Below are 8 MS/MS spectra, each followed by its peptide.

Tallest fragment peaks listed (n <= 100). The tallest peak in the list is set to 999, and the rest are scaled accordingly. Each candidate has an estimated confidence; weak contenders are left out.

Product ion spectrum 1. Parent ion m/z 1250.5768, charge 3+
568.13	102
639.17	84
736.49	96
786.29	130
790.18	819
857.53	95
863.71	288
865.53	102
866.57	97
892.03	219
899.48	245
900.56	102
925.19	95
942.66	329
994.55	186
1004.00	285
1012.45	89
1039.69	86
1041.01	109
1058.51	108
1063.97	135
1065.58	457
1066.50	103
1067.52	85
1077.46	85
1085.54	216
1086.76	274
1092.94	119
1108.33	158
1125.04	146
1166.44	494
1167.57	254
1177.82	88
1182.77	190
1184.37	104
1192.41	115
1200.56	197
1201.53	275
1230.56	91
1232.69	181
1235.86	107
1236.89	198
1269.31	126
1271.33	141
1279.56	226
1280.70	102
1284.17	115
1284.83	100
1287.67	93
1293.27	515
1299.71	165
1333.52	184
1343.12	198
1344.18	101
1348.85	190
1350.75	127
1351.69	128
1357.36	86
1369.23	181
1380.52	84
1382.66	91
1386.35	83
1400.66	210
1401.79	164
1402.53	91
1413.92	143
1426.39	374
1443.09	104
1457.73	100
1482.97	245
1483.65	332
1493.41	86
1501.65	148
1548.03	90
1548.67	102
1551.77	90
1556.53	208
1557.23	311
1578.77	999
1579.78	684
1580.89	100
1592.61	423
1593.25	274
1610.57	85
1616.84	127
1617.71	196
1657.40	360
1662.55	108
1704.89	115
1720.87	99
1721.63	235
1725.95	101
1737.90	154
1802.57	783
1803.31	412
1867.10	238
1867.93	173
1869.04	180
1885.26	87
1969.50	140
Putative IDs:
#1 APEMEDILWDSLTDSYTGFPMAITAENLAEQYK (0.99)
Modifications: none
Mass error: -2.1 ppm
Intensity explained: 51%
Backbone bonds with an ion: 20 of 32
Neutral mass: 3748.709 Da
Annotation: 1578.77 = y14 | 790.18 = y14++ | 1802.57 = b32++ | 1579.78 = y14 M+1 | 1166.44 = y10 | 1065.58 = y9 | 1592.61 = b29++ | 1426.39 = y25++ | 1483.65 = b13-H2O | 942.66 = y17++ | 1086.76 = b19++ | 1167.57 = y10 M+1 | 899.48 = b8 | 1482.97 = y26++ | 1279.56 = y11 | 892.03 = y16++ | 1085.54 = b9 | 1400.66 = b12 | 1343.12 = b24++ | 1200.56 = b10 or b21++ | 994.55 = y8 | 1401.79 = b12 M+1 | 1501.65 = b13 | 1125.04 = y20++ | 786.29 = b7 | 1351.69 = y12 M+1 | 1616.84 = b14 | 1350.75 = y12 | 1443.09 = b26++ | 1066.50 = y9 M+1 | 865.53 = y7 | 1280.70 = y11 M+1 | 900.56 = b8 M+1 | 1725.95 = y15 | 1720.87 = b31++ | 1287.67 = b11 | 1382.66 = b12-H2O

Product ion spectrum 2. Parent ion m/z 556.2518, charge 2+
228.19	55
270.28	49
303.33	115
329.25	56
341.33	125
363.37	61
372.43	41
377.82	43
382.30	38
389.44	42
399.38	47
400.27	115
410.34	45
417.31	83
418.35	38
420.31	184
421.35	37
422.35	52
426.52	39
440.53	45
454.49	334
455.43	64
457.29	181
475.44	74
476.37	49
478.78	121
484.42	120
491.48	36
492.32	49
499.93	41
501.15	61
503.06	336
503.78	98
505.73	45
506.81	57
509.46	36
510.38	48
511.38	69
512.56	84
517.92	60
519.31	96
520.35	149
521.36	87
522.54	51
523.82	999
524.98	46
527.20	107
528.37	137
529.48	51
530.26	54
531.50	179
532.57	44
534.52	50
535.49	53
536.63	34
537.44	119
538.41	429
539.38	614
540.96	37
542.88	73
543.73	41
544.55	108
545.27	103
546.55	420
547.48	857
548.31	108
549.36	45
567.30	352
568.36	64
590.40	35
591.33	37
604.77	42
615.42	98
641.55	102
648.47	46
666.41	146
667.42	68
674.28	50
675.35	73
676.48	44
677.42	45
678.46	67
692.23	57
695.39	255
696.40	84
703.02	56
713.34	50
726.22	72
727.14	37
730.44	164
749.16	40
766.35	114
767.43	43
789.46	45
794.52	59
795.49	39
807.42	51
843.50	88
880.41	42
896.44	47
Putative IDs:
#1 SGSNAQFGGMR (0.99)
Modifications: none
Mass error: +1.3 ppm
Intensity explained: 27%
Backbone bonds with an ion: 6 of 10
Neutral mass: 1110.489 Da
Annotation: 547.48 = precursor-H2O++ | 567.30 = y5 | 695.39 = y6 | 420.31 = y4 | 528.37 = b6-NH3 | 484.42 = y9++ | 400.27 = b5-NH3 | 766.35 = y7 | 527.20 = b6-H2O | 545.27 = b6 | 696.40 = y6 M+1 | 417.31 = b5 | 675.35 = b7-NH3 | 568.36 = y5 M+1 | 329.25 = b4-NH3 | 529.48 = b6-NH3 M+1 | 674.28 = b7-H2O | 767.43 = y7 M+1 | 880.41 = y8 | 421.35 = y4 M+1

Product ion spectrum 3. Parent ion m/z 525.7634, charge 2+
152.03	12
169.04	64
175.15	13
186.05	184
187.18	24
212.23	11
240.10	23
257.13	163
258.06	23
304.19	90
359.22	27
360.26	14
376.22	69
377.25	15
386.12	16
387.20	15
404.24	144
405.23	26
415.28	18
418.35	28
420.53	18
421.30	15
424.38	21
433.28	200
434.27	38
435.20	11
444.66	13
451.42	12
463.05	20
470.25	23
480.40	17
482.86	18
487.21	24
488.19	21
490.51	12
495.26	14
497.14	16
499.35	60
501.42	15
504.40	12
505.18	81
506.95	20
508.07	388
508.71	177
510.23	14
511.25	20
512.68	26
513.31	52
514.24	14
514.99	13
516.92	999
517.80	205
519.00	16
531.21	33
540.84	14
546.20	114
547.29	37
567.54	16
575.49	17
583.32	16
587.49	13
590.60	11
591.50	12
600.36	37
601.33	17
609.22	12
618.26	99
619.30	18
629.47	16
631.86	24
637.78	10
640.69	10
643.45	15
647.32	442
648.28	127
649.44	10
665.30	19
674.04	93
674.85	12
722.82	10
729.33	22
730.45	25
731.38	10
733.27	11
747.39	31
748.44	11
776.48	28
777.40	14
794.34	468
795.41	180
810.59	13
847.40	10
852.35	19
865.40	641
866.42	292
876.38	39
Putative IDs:
#1 GQAFTLEER (0.99)
Modifications: none
Mass error: -1.8 ppm
Intensity explained: 70%
Backbone bonds with an ion: 7 of 8
Neutral mass: 1049.512 Da
Annotation: 516.92 = precursor-H2O++ | 865.40 = y7 | 794.34 = y6 | 647.32 = y5 | 866.42 = y7 M+1 | 433.28 = y3 or y7++ | 186.05 = b2 | 795.41 = y6 M+1 | 257.13 = b3 | 404.24 = b4 | 648.28 = y5 M+1 | 546.20 = y4 | 618.26 = b6 | 304.19 = y2 | 505.18 = b5 | 376.22 = a4 | 169.04 = b2-NH3 | 876.38 = b8 | 547.29 = y4 M+1 | 600.36 = b6-H2O | 747.39 = b7 | 776.48 = y6-H2O | 405.23 = b4 M+1 | 730.45 = b7-NH3 | 487.21 = b5-H2O | 240.10 = b3-NH3 | 729.33 = b7-H2O | 619.30 = b6 M+1 | 748.44 = b7 M+1 | 731.38 = b7-NH3 M+1

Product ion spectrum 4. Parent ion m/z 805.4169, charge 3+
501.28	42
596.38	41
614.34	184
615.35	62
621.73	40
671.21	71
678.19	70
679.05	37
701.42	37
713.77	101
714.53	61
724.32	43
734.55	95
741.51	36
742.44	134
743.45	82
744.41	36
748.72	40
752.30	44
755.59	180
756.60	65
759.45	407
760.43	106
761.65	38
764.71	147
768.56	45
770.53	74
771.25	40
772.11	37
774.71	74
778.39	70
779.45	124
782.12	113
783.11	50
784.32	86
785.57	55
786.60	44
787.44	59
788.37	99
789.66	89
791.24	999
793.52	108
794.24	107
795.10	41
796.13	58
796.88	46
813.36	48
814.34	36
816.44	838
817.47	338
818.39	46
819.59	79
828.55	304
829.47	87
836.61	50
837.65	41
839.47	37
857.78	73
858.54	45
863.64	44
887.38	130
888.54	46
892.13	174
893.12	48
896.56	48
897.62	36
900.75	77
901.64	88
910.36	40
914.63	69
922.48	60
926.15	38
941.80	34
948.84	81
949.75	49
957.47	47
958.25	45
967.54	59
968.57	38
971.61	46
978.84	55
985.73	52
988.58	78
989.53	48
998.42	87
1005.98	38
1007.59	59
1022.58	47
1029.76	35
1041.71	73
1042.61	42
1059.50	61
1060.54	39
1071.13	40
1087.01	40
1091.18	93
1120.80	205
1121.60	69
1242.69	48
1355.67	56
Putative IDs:
#1 SQVDAIGASTLQAIATAGPEMQVR (0.90)
Modifications: none
Mass error: +0.7 ppm
Intensity explained: 55%
Backbone bonds with an ion: 11 of 23
Neutral mass: 2413.229 Da
Annotation: 791.24 = b17-H2O++ | 816.44 = y7 | 759.45 = y6 | 817.47 = y7 M+1 | 828.55 = b18++ | 1120.80 = b23++ | 614.34 = b6 | 755.59 = b16-H2O++ | 892.13 = y18-H2O++ | 764.71 = b16++ | 742.44 = b8 | 887.38 = y8 | 793.52 = y15++ | 760.43 = y6 M+1 | 713.77 = b15++ | 1091.18 = y22-H2O++ | 743.45 = b8 M+1 | 988.58 = y9 | 615.35 = b6 M+1 | 1059.50 = y10 | 1355.67 = b14 | 989.53 = y9 M+1 | 1242.69 = b13 | 888.54 = y8 M+1 | 501.28 = b5 | 596.38 = b6-H2O | 1060.54 = y10 M+1

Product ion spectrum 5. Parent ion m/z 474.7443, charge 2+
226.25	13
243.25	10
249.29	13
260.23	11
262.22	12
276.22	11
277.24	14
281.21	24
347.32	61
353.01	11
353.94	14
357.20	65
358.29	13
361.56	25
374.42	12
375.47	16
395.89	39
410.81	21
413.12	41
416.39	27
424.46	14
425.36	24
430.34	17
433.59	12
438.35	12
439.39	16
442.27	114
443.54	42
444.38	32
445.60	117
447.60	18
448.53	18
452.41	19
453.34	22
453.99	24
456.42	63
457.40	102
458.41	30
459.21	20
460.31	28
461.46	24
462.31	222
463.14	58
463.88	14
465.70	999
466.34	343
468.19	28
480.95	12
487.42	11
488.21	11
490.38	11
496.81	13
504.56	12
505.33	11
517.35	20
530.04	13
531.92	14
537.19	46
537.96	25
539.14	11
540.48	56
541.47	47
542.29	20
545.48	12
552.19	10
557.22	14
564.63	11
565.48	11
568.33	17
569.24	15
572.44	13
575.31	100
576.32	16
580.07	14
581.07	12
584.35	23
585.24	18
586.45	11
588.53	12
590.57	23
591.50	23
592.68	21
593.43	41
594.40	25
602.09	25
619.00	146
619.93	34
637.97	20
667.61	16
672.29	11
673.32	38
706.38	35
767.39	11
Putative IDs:
#1 QNMIDSLK (0.98)
Modifications: none
Mass error: -0.6 ppm
Intensity explained: 40%
Backbone bonds with an ion: 4 of 7
Neutral mass: 947.474 Da
Annotation: 465.70 = precursor-H2O++ | 462.31 = y4 | 575.31 = y5 | 357.20 = b3-NH3 | 347.32 = y3 | 463.14 = y4 M+1 | 706.38 = y6 | 584.35 = b5-H2O | 576.32 = y5 M+1 | 358.29 = b3-NH3 M+1

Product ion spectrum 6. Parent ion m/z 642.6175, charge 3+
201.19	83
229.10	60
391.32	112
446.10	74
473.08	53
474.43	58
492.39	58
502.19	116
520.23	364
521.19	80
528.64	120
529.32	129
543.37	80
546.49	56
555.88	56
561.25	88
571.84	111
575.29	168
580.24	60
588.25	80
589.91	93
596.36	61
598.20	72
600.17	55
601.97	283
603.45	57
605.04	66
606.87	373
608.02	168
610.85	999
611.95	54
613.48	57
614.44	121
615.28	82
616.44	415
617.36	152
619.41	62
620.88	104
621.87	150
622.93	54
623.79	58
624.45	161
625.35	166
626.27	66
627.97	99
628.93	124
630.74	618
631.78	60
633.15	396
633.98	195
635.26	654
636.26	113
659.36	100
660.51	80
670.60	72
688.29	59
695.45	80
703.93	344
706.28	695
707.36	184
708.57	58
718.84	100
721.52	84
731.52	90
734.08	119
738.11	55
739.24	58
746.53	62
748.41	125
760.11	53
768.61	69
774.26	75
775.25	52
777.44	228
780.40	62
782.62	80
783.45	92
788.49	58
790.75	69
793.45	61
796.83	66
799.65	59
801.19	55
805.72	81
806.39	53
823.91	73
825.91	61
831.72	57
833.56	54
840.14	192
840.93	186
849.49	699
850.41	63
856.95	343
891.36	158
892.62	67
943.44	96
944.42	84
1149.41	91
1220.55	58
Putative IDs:
#1 DLSGFIDGTENAADEESR (0.99)
Modifications: none
Mass error: +1.1 ppm
Intensity explained: 41%
Backbone bonds with an ion: 9 of 17
Neutral mass: 1924.831 Da
Annotation: 610.85 = b12++ | 849.49 = y16++ | 706.28 = y6 | 635.26 = y5 | 520.23 = y4 or b5 | 703.93 = y13++ or b14++ | 601.97 = b12-H2O++ | 777.44 = y14++ or y7 | 707.36 = y6 M+1 | 575.29 = b11++ | 891.36 = y8 | 748.41 = b7 | 636.26 = y5 M+1 | 391.32 = y3 | 589.91 = y11++ | 1149.41 = b11 | 561.25 = y10++ | 201.19 = a2 | 805.72 = y15++ | 229.10 = b2 | 688.29 = y6-H2O | 1220.55 = b12

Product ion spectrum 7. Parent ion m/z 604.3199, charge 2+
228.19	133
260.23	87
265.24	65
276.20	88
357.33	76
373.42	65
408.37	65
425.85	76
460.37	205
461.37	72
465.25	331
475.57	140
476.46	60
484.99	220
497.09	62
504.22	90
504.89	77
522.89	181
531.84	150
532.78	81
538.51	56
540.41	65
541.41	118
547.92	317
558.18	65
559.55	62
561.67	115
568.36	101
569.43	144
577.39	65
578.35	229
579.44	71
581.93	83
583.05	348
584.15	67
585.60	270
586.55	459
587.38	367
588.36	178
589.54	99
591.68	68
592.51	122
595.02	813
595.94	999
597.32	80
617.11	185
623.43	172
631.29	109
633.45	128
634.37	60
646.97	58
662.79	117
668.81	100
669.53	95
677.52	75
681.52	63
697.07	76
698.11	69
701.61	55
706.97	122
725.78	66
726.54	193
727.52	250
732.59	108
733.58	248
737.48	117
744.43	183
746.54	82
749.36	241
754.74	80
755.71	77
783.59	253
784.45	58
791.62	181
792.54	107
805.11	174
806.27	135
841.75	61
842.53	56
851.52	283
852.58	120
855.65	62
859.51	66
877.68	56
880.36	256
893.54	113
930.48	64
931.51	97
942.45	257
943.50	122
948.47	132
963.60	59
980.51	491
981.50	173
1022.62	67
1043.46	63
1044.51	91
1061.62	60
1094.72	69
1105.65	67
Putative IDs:
#1 LNENNYSLLK (0.99)
Modifications: none
Mass error: +0.7 ppm
Intensity explained: 26%
Backbone bonds with an ion: 9 of 9
Neutral mass: 1206.625 Da
Annotation: 595.02 = precursor-H2O++ | 980.51 = y8 | 547.92 = y9++ | 851.52 = y7 | 460.37 = y4 | 981.50 = y8 M+1 | 623.43 = y5 | 228.19 = b2 | 948.47 = b8 | 852.58 = y7 M+1 | 737.48 = y6 | 568.36 = b5-NH3 | 931.51 = b8-NH3 | 1044.51 = b9-NH3 | 260.23 = y2 | 357.33 = b3 | 461.37 = y4 M+1 | 1094.72 = y9 | 373.42 = y3 | 930.48 = b8-H2O | 1043.46 = b9-H2O | 1061.62 = b9 | 963.60 = y8-NH3

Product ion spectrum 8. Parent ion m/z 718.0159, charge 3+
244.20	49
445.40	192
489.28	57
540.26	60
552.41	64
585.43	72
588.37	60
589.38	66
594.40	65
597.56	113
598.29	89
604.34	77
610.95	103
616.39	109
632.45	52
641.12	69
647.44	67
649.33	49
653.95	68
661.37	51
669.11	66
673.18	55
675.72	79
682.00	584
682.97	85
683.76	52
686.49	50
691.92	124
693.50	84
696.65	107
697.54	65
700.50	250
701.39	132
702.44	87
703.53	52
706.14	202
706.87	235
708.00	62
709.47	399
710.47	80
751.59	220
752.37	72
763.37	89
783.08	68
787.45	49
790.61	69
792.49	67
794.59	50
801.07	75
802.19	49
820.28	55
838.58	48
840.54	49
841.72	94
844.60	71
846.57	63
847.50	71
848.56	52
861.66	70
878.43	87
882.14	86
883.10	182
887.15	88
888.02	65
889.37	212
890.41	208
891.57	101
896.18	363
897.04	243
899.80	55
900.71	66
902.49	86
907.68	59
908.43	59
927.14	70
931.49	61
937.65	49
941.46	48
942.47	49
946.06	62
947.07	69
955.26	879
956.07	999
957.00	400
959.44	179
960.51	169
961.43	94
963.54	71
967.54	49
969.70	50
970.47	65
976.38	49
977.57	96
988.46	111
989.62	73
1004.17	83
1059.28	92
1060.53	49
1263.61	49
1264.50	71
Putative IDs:
#1 LTFPGGC[+57.0215]LIGC[+57.0215]SPGFMNVPK (0.90)
Modifications: carbamidomethylation on C7 and carbamidomethylation on C11
Mass error: -2.6 ppm
Intensity explained: 28%
Backbone bonds with an ion: 11 of 19
Neutral mass: 2151.026 Da
Annotation: 955.26 = b18++ | 709.47 = b14++ | 896.18 = y17++ | 700.50 = b14-H2O++ | 889.37 = y8 | 445.40 = y8++ | 959.44 = b9 or y9-NH3 | 597.56 = y11++ | 887.15 = y17-H2O++ | 847.50 = y16++ | 790.61 = y14++ | 653.95 = y12++ | 792.49 = y7 | 846.57 = b8 | 969.70 = y18++ | 1263.61 = b12 | 244.20 = y2 | 976.38 = y9 | 941.46 = b9-H2O

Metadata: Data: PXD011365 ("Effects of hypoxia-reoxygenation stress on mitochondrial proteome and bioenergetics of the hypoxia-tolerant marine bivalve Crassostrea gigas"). Organism: Magallana gigas. Peptides were produced with trypsin as the protease. MS2 resolution: low (0.5 m/z tolerance).